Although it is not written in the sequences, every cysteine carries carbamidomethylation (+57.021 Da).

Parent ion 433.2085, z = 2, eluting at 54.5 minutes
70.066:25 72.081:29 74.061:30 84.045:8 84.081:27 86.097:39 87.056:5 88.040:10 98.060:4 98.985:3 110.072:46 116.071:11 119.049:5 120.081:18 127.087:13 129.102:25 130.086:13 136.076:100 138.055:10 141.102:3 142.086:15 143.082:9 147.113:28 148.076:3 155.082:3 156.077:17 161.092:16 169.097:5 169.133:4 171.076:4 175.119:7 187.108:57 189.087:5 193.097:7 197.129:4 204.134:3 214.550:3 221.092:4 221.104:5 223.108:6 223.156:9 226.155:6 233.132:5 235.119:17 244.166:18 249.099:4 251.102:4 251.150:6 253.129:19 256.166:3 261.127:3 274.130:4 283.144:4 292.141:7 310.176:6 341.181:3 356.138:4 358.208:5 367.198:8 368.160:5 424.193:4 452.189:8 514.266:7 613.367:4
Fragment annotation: Y immonium 136.076, a1 74.061, y1 147.113, K-NH3 immonium 84.081, y1-H2O 129.102, F immonium 120.081, a2 161.092, y1-NH3 130.086, y3 367.198, y4 514.266, y2 310.176, b2 189.087, internal-YFG 368.160, b2-H2O 171.076
Match: TSYFGYK (prob. 99%)
Molecular formula: C42H56N8O12
Cleavages seen: 5 of 6
Measured neutral mass: 864.402 Da
Order not fixed by the main ion series: T1-S2

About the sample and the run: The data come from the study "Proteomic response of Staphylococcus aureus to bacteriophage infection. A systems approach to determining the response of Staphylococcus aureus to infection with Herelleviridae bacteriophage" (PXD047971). Sample from Staphylococcus aureus. Experimental condition: strain: SA191REV (sequence type 239); material: cells; medium: LB. Protein digestion was performed with trypsin. Spectra were acquired on Q Exactive HF.